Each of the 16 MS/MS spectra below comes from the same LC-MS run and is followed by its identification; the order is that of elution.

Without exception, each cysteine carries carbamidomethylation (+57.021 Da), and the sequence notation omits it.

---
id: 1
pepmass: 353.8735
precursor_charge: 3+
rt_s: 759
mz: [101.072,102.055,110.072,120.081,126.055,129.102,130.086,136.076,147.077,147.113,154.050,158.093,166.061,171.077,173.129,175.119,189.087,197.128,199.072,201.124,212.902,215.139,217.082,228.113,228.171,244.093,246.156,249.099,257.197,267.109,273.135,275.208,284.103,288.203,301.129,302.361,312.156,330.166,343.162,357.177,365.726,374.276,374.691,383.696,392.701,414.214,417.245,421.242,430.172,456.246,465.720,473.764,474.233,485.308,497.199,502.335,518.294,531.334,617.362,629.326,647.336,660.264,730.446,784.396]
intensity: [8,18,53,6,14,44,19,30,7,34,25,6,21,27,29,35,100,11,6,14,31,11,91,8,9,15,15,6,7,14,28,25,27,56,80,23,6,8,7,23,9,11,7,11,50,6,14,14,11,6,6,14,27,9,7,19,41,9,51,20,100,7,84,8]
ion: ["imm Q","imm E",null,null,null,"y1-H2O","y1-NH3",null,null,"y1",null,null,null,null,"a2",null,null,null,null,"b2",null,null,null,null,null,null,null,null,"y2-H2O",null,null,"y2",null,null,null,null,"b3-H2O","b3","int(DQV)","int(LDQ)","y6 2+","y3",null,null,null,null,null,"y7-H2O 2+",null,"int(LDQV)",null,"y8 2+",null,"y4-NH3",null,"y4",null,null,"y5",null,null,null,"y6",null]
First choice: ISELDQVKK
Chance of being right: 99%

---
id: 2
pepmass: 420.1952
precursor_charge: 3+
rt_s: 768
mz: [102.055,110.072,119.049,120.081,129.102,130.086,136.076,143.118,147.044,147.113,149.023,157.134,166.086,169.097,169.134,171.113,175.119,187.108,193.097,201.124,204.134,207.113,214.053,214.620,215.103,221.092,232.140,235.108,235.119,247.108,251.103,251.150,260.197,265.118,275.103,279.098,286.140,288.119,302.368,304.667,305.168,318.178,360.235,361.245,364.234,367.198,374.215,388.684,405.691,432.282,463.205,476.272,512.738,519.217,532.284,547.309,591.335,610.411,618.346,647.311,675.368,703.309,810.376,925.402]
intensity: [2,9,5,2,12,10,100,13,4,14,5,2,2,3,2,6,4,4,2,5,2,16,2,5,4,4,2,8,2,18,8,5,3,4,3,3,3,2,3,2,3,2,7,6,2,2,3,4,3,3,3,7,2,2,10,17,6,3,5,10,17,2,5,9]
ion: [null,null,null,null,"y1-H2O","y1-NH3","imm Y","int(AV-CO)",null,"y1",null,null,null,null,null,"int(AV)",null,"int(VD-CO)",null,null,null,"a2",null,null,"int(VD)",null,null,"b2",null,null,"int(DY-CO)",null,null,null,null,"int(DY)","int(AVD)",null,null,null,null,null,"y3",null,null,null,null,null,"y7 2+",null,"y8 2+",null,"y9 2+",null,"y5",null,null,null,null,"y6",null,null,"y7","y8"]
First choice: YAVDYDGDGRK
Chance of being right: 98%

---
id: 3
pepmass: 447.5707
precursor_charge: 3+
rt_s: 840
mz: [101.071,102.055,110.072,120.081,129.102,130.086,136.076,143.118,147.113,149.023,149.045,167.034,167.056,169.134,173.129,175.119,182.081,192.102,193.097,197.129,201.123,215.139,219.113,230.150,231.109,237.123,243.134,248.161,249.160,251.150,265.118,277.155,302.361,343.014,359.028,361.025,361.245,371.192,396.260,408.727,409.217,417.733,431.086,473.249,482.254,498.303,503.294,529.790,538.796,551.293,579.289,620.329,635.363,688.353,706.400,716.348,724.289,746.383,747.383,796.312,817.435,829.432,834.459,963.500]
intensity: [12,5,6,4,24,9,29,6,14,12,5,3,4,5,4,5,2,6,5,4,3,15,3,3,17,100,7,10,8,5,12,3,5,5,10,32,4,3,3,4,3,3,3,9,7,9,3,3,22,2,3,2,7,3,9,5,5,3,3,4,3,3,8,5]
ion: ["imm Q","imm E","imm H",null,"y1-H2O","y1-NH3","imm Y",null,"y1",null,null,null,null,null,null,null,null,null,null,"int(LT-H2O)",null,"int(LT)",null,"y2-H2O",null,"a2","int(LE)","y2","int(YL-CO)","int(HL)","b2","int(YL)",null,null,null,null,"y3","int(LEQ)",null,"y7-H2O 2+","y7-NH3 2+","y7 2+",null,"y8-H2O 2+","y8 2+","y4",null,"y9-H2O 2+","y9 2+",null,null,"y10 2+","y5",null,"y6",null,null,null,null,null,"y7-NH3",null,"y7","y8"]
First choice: TYLEQAHHLTK
Chance of being right: 99%

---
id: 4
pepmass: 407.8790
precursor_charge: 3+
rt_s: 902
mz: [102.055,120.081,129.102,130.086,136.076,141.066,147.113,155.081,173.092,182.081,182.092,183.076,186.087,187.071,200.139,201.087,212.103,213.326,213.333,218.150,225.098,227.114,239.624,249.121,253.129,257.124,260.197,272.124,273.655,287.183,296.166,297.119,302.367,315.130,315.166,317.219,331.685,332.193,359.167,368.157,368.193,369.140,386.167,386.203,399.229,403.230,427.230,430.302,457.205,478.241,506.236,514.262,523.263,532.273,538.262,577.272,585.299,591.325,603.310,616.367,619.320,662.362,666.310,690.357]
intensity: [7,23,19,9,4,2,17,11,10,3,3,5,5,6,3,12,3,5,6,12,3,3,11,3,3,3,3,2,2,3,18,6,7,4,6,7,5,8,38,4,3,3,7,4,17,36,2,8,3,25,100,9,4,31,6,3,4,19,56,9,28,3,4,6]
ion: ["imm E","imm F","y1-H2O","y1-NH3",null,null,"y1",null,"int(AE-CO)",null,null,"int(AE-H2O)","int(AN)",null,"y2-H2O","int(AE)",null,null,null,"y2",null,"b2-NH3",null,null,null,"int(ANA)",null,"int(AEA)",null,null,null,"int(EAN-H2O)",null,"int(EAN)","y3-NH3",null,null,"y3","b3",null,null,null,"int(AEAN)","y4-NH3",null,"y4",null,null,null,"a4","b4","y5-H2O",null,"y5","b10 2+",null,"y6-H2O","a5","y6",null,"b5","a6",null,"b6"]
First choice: SRDFIAEANAK
Chance of being right: 99%

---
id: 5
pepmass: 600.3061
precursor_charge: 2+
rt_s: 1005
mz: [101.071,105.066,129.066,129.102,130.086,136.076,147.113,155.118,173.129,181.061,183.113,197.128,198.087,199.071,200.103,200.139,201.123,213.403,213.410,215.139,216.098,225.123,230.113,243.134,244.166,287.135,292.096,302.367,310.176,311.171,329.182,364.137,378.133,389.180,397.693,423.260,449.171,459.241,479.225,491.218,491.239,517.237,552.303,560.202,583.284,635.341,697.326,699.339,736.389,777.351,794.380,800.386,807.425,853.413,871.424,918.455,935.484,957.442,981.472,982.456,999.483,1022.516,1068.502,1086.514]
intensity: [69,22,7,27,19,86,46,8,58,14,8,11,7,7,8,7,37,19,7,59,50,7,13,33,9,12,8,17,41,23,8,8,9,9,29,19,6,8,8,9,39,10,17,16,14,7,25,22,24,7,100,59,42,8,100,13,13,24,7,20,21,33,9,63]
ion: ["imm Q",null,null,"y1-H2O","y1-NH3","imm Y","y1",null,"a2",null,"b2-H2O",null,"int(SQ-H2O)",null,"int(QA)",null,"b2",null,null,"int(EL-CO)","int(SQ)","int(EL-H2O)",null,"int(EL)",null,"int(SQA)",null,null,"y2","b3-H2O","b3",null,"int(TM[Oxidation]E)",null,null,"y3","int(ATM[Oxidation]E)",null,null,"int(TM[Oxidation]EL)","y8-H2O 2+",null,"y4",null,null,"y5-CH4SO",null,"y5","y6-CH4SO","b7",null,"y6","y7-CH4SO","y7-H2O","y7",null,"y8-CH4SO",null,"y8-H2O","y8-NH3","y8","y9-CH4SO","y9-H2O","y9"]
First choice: ISQATM[Oxidation]ELYK
Chance of being right: 99%

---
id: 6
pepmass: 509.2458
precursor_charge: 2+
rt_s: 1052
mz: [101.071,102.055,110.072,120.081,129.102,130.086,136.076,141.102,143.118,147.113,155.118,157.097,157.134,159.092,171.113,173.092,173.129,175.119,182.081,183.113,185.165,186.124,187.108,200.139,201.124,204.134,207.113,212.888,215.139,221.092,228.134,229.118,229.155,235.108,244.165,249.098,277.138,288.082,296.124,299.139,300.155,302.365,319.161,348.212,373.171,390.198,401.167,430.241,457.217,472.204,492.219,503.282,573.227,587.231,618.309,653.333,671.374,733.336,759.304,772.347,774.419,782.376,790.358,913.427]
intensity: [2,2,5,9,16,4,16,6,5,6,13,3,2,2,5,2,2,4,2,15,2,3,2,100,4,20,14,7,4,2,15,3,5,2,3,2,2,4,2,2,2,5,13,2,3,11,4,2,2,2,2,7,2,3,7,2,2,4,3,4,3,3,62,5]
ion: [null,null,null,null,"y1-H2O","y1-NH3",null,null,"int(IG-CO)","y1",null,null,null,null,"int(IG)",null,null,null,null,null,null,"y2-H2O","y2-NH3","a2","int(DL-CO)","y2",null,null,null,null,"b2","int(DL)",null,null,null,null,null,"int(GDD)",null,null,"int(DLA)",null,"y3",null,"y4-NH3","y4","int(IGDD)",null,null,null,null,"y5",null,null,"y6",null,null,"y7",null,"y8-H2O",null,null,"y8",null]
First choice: NIGDDLADGK
Chance of being right: 99%

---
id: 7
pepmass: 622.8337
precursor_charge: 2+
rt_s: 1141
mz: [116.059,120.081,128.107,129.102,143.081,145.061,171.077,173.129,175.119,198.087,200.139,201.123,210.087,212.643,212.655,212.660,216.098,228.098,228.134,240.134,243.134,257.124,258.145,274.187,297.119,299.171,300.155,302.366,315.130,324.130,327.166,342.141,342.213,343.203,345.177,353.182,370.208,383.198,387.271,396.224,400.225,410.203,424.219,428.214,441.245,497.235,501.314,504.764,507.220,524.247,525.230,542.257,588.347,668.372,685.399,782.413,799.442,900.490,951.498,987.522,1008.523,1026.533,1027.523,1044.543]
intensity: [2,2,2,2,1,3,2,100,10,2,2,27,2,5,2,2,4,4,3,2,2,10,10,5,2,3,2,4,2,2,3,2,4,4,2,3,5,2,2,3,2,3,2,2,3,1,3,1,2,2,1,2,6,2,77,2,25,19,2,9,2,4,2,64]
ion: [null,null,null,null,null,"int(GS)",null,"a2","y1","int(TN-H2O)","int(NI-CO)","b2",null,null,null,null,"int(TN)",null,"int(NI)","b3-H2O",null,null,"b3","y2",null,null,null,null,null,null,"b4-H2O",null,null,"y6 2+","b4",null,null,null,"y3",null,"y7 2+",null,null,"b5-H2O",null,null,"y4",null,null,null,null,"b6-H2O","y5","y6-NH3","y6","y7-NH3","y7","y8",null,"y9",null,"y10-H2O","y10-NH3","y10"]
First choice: SIGSTNPSNIVR
Chance of being right: 99%

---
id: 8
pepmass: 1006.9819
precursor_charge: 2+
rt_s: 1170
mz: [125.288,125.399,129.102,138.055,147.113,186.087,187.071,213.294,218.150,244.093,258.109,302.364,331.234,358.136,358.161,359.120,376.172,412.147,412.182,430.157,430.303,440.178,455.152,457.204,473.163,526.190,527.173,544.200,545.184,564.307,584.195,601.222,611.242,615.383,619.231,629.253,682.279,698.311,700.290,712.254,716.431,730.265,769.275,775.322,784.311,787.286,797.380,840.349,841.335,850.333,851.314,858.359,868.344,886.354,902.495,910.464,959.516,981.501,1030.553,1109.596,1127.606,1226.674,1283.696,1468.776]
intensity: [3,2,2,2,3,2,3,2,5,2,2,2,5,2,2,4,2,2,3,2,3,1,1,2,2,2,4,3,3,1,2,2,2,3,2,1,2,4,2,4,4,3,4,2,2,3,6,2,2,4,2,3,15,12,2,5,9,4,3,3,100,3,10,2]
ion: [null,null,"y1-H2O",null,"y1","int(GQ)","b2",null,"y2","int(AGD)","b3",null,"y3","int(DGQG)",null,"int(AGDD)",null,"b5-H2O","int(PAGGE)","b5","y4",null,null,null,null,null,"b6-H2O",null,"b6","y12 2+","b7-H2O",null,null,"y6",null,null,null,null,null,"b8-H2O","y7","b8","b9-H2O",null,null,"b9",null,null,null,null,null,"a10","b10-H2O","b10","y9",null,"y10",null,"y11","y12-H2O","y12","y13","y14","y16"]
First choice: GEAGDDGQGVPAGGETGQVLAK
Chance of being right: 99%

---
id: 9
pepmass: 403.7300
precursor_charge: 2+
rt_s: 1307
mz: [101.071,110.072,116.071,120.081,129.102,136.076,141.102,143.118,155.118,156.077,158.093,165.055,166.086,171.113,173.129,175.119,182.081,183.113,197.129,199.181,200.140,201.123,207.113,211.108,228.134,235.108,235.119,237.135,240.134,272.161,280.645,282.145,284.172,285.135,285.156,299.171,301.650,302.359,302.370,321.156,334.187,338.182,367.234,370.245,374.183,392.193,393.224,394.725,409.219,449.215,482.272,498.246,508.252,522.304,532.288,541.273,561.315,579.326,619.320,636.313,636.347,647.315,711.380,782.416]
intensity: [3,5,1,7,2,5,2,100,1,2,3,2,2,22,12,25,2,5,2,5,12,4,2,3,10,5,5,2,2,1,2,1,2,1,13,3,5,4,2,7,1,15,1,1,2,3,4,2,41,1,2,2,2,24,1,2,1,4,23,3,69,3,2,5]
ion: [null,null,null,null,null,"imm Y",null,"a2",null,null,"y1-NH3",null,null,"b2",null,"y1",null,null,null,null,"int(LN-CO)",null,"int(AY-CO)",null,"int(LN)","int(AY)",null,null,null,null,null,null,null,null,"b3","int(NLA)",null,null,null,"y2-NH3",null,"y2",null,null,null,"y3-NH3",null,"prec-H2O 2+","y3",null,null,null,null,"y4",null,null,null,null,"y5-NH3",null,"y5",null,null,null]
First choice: GLNLAYR
Chance of being right: 98%

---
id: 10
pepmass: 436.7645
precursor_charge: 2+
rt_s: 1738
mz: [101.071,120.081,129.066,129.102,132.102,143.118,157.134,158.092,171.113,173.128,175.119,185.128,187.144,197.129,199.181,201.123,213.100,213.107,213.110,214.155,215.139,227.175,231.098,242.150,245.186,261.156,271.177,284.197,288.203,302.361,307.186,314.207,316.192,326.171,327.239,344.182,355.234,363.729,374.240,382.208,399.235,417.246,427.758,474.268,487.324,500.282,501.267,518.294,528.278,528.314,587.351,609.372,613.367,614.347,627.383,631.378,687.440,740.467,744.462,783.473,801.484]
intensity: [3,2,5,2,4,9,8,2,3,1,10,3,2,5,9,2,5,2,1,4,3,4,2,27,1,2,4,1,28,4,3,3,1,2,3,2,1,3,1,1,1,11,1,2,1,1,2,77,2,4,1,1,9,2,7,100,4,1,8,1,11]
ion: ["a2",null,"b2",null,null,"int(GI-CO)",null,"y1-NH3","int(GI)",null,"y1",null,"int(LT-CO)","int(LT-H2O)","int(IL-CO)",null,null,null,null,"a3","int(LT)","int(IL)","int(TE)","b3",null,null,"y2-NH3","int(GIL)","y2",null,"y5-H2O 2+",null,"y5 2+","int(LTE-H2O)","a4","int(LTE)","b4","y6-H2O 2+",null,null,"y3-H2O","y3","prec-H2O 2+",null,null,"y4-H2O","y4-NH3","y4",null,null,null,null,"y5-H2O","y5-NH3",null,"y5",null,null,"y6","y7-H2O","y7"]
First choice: AGILTELR
Chance of being right: 99%

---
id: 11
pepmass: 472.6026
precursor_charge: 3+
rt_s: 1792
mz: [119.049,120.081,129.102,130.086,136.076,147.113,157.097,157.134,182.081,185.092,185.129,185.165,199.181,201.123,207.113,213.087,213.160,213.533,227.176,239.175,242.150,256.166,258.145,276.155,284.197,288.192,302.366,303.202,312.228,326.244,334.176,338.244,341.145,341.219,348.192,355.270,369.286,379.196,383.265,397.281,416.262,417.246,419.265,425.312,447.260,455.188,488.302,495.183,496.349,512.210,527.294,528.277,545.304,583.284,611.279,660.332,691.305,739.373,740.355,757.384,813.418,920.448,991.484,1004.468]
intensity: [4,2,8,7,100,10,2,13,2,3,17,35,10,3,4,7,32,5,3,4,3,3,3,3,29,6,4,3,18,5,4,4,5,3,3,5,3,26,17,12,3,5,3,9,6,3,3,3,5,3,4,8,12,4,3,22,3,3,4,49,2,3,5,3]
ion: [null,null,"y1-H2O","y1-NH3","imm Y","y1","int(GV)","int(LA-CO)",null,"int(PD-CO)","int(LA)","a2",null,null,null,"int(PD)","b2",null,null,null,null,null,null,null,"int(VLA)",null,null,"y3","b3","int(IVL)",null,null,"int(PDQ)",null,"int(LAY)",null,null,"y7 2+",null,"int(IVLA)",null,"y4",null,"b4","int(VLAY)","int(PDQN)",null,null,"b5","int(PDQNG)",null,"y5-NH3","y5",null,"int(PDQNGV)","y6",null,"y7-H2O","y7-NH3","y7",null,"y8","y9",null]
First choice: VIVLAYPDQNGVK
Chance of being right: 99%

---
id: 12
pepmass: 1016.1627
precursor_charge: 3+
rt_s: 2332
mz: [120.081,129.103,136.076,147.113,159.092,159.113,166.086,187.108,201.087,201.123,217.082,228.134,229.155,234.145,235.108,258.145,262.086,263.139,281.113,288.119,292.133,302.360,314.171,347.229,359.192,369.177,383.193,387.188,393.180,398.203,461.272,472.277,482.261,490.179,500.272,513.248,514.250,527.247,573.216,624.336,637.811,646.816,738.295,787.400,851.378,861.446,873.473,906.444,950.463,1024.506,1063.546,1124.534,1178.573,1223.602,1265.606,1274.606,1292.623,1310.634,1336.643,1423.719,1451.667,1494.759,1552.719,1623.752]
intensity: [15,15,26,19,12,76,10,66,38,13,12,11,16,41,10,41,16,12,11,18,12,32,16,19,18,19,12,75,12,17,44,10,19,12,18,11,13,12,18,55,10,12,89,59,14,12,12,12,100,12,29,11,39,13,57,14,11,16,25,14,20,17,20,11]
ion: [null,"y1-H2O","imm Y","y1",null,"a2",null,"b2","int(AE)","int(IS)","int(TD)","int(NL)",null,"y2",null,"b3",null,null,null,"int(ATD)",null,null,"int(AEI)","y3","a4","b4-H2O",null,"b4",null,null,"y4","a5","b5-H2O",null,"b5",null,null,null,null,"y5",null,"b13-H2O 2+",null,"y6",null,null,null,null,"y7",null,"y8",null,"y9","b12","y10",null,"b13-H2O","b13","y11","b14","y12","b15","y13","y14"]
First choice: SVAEISAVNHQSSLATDASDIYYYNLSK
Chance of being right: 99%

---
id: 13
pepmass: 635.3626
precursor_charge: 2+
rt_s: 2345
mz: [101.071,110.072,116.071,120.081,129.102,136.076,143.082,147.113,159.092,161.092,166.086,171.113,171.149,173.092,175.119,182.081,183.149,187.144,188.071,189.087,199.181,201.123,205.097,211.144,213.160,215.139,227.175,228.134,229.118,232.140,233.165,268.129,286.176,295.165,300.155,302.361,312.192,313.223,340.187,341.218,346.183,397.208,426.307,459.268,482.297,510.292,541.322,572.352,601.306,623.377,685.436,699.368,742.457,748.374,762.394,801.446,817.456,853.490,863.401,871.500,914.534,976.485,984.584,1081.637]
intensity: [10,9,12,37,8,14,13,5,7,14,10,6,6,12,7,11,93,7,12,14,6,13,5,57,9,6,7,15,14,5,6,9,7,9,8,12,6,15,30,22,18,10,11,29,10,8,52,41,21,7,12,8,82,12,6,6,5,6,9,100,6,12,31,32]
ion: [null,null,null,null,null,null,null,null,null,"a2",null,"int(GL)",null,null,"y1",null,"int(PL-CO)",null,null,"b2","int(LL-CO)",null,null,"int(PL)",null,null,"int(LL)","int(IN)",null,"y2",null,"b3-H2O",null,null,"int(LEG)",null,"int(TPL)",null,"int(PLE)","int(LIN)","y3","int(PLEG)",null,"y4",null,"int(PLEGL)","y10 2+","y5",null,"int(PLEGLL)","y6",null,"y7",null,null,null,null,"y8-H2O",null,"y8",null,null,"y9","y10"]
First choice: STPLEGLLINGR
Chance of being right: 99%

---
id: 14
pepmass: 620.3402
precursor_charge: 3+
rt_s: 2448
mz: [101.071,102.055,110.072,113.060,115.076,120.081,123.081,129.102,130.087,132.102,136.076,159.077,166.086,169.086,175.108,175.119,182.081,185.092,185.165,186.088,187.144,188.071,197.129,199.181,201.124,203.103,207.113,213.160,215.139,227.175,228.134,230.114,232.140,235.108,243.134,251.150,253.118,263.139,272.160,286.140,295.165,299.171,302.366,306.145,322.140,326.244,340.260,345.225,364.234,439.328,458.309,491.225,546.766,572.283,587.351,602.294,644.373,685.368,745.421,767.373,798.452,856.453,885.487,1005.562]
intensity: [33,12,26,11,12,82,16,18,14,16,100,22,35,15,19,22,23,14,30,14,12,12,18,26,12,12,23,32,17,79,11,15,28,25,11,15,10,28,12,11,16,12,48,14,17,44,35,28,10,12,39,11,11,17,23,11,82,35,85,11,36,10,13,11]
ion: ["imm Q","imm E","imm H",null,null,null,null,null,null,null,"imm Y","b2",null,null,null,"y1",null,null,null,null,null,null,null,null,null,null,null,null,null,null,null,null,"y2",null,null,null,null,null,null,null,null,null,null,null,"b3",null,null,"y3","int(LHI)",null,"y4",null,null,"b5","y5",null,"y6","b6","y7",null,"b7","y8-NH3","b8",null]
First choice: TGYLHILSTQTGELLGR
Chance of being right: 99%

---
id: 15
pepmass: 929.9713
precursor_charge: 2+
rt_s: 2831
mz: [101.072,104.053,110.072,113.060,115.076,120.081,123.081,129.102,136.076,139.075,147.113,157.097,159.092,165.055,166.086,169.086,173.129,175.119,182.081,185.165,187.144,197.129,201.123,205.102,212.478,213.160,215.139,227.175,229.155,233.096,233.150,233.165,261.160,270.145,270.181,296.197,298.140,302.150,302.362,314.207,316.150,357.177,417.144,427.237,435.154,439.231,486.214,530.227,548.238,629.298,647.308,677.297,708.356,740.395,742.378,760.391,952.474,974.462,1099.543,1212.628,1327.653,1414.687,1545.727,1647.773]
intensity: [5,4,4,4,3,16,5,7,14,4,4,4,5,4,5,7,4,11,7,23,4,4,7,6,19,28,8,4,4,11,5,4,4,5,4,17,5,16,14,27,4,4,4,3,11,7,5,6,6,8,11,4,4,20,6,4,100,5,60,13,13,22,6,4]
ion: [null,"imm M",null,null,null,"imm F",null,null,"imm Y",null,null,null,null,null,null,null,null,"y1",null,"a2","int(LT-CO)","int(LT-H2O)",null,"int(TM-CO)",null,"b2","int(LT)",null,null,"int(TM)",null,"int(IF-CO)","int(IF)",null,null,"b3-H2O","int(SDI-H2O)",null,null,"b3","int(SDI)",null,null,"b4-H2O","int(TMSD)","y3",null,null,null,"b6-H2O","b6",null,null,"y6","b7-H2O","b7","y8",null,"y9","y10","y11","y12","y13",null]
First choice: VLTMSDIFPDSTITYR
Chance of being right: 99%

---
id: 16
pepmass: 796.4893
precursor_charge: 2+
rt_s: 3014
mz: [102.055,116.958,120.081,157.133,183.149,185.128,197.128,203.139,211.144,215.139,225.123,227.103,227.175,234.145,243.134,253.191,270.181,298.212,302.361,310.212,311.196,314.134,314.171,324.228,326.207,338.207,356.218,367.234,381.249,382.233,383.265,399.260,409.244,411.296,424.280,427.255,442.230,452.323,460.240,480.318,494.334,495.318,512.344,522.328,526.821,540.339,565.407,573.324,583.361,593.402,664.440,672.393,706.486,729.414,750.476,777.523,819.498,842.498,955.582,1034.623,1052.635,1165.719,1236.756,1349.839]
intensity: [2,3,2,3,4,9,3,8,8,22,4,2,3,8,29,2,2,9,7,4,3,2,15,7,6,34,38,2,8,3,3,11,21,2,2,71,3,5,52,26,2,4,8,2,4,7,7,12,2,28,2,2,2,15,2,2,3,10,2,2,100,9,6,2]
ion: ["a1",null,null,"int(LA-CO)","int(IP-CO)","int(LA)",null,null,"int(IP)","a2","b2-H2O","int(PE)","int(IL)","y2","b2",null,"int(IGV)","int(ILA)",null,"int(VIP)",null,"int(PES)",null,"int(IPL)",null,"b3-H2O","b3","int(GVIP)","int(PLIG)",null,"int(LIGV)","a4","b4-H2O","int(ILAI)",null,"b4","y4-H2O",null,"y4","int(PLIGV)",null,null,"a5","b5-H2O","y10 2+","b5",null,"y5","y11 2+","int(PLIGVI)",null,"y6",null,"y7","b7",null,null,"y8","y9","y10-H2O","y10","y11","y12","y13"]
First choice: EILAIPLIGVIPESK
Chance of being right: 99%

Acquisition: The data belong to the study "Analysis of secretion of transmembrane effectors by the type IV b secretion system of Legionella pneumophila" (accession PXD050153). The sample derives from Legionella pneumophila. Proteins were subjected to digestion with trypsin. Acquired on Q Exactive with HCD.